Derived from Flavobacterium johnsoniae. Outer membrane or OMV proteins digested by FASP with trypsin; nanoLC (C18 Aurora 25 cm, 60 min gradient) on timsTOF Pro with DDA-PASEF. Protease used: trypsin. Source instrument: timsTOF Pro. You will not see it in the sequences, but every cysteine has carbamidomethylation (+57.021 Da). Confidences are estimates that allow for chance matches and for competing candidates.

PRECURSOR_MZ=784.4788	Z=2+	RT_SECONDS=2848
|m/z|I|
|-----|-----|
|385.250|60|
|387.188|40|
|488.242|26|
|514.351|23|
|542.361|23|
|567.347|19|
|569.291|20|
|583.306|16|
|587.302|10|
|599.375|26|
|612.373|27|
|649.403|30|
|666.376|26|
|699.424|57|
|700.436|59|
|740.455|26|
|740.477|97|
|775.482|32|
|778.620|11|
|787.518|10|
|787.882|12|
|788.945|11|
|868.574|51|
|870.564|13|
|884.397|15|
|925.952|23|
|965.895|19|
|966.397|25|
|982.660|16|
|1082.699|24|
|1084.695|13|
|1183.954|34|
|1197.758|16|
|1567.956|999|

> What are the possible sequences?
VATVDTLKGGLKPIR
Confidence: almost certain, 99%

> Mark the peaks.
385.250	y3
740.477	y7
868.574	y8
1082.699	y10
599.375	y11(2+)
699.424	y13(2+)
587.302	b6
569.291	b6-18
775.482	prec-18(2+)
1567.956	prec

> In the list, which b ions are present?
b6.